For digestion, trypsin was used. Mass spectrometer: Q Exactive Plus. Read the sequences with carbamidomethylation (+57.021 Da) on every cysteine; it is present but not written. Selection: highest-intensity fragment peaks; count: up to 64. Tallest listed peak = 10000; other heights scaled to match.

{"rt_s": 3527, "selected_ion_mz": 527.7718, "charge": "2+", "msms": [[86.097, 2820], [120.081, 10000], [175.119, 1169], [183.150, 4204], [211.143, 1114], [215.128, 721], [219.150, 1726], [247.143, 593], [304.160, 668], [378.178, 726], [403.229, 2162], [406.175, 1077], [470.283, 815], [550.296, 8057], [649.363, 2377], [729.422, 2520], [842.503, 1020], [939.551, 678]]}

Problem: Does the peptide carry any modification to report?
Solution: Yes, the peptide carries cyclisation to pyroglutamate on the N-terminus.

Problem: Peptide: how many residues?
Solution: 8 residues in total.

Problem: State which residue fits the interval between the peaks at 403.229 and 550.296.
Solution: The gap amounts to 147.067; the matching residue is phenylalanine (F) at residue mass 147.068.

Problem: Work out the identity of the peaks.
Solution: 120.081: immonium F, 175.119: y1, 219.150: int FV-CO, 247.143: int FV, 304.160: y2, 378.178: a3, 403.229: y3, 406.175: b3, 550.296: y4, 649.363: y5

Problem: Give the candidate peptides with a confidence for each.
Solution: [Gln->pyro-Glu]-QFFVFVER 0.99